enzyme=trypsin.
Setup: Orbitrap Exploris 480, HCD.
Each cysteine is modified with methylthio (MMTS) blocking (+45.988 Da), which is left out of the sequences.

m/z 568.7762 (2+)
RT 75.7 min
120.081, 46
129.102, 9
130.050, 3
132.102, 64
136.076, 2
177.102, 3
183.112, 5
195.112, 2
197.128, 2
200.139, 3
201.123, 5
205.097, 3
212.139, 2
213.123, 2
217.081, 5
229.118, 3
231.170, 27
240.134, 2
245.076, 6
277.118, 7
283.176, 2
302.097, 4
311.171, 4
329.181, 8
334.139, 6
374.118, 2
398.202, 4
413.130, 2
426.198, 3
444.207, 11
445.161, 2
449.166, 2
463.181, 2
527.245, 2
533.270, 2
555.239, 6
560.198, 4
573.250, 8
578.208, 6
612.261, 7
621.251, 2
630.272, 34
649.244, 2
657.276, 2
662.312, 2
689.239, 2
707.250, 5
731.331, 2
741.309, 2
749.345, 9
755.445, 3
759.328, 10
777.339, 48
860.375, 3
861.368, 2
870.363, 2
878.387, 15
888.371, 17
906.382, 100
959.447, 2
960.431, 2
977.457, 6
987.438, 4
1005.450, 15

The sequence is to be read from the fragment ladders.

For the precursor at m/z 568.7762 in charge state 2+, the neutral mass is 1135.538 Da.

b ions: N-terminus first, starting mass one proton (1.007):
b2 200.139: +199.132 = possibly A + K (order not shown)
b3 329.181: +129.042 = E
b4 444.207: +115.026 = D
b5 573.250: +129.043 = E
b6 630.272: +57.022 = G
b7 777.339: +147.067 = F
b8 906.382: +129.043 = E
b9 1005.450: +99.068 = V
From the last b ion up to MH+ less water: 113.08 = L/I

Partial sequence: (199.132 Da)EDEGFEVL. L = Leu or Ile.

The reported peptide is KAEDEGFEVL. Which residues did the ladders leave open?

199.132 = KA (calculated 199.132)
Its calculated mass is 1135.540 Da, and the precursor gives 1135.538.

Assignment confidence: 99%
Annotation: 906.382 [b8] | 132.102 [y1] | 777.339 [b7] | 120.081 [immonium F] | 630.272 [b6] | 231.170 [y2] | 888.371 [b8-H2O] | 878.387 [a8] | 1005.450 [b9] | 444.207 [b4] | 759.328 [b7-H2O] | 749.345 [a7] | 329.181 [b3] | 573.250 [b5] | 612.261 [b6-H2O] | 277.118 [int FE] | 977.457 [a9] | 245.076 [int ED] | 334.139 [int EGF] | 555.239 [b5-H2O] | 201.123 [int EV-CO] | 217.081 [int ED-CO] | 183.112 [b2-NH3] | 311.171 [b3-H2O] | 987.438 [b9-H2O] | 302.097 [int DEG] | 229.118 [int EV] | 205.097 [int GF] | 426.198 [b4-H2O] | 177.102 [int GF-CO] | 200.139 [b2] | 374.118 [int EDE] | 449.166 [int DEGF] | 463.181 [int EGFE]